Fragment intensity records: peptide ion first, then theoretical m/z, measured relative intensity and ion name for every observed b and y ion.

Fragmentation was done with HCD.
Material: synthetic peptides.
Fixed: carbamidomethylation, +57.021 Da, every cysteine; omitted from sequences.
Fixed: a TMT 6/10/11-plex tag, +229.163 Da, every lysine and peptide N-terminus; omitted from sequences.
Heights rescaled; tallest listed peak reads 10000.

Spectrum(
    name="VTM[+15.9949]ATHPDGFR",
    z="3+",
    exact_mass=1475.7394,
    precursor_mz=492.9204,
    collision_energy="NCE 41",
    mz=[175.119,296.148,322.187,329.239,364.677,379.209,430.286,494.236,577.322,591.289,648.359,728.347,749.406,829.395,900.432],
    h=[3701,900,200,2400,600,10000,3401,2400,1899,9902,1300,900,800,300,200],
    assignment=["y1","y5(2+)","y2","b1","y6(2+)","y3","b2","y4","b3","y5","b4","y6","b5","y7","y8"]
)

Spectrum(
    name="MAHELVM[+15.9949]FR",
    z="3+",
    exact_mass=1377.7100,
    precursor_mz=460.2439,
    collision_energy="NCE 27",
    mz=[175.119,284.649,285.157,322.187,341.191,349.678,361.211,405.713,406.220,432.248,455.755,469.223,474.242,529.272,568.291,569.307,681.375,698.349,810.418,811.433],
    h=[400,600,6899,600,200,10000,300,200,3899,3999,800,1500,300,400,2400,2900,2200,600,1300,600],
    assignment=["y1","y4(2+)","b3(2+)","y2","y5(2+)","b4(2+)","b1","y6(2+)","b5(2+)","b2","b6(2+)","y3","y7(2+)","b7(2+)","y4","b3","y5","b4","y6","b5"]
)

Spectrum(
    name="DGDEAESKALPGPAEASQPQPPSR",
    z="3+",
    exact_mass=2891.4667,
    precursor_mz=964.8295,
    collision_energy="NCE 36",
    mz=[175.119,345.197,359.204,456.257,517.246,632.818,645.833,681.351,709.855,717.325,737.893,786.419,809.426,814.930,846.368,896.458,898.975,963.496,967.496,999.015,1024.060,1042.531,1088.582,1096.538,1106.560,1124.100,1167.575,1188.621,1219.116,1264.628,1274.646,1290.658,1321.650,1359.685,1361.695,1418.702,1474.779,1531.786,1602.823],
    h=[526,1228,175,2808,2632,175,3157,10000,1053,702,8945,351,526,1228,1053,1053,351,1053,1754,351,526,351,175,702,702,351,351,526,175,1228,351,702,1578,351,1053,8599,1053,702,351],
    assignment=["y1","b1","y3","y4","b3","y12(2+)","b8(2+)","b9(2+)","y14(2+)","b5","b10(2+)","b11(2+)","y7","b12(2+)","b6","y8","b14(2+)","b15(2+)","y9","b16(2+)","y18(2+)","b17(2+)","y19(2+)","y10","b18(2+)","y20(2+)","y11","y21(2+)","b20(2+)","y12","y23(2+)","b8","y13","b23(2+)","b9","y14","b10","y15","y16"]
)

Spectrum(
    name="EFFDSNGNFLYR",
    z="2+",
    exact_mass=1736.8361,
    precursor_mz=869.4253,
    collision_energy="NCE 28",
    mz=[175.119,359.213,506.281,598.335,653.350,768.377,970.474,1085.501,1140.516,1232.569,1287.584,1379.638,1400.668,1563.732],
    h=[2900,4099,2300,600,1000,9902,10000,1400,1000,1600,1200,3301,1801,1000],
    assignment=["y1","b1","b2","y4","b3","b4","y8","y9","b8","y10","b9","y11","b10","b11"]
)

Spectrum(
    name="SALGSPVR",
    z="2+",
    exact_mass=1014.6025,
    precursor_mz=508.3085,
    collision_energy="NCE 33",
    mz=[175.119,314.692,317.202,371.240,388.239,458.272,501.323,515.294,558.345,628.378,645.377,699.415,742.430,841.498],
    h=[10000,300,1700,800,2000,400,2400,2100,1801,1801,7300,1700,300,3999],
    assignment=["y1","y6(2+)","b1","y3","b2","y4","b3","y5","b4","y6","b5","y7","b6","b7"]
)

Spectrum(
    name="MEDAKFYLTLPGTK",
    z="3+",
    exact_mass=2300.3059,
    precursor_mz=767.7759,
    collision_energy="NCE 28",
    mz=[316.202,361.211,372.744,376.276,490.253,517.291,534.345,590.825,605.280,631.398,672.357,728.899,744.482,779.423,813.505,835.965,845.529,849.024,906.537,958.613,963.526,971.059,1121.677],
    h=[1000,300,200,600,300,700,600,1000,1700,10000,2400,3101,900,4399,200,6099,1000,1600,200,400,100,200,100],
    assignment=["y4(2+)","b1","y5(2+)","y1","b2","b5(2+)","y3","b6(2+)","b3","y4","b7(2+)","b8(2+)","y5","b9(2+)","y10(2+)","b10(2+)","y6","y11(2+)","y12(2+)","y7","b13(2+)","y13(2+)","y8"]
)

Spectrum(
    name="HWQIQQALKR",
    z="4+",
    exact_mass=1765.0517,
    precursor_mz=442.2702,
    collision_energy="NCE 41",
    mz=[175.119,184.118,266.692,277.158,323.234,341.187,358.753,367.229,397.729,422.782,486.811,532.377,543.353,553.308,607.383,645.461,681.367,716.498,794.451,844.557,972.615],
    h=[2100,800,200,900,300,1200,600,10000,100,900,2100,100,1600,1801,600,100,1000,300,100,300,200],
    assignment=["y1","b1(2+)","y2(2+)","b2(2+)","y3(2+)","b3(2+)","y4(2+)","b1","b4(2+)","y5(2+)","y6(2+)","y2","y7(2+)","b2","y8(2+)","y3","b3","y4","b4","y5","y6"]
)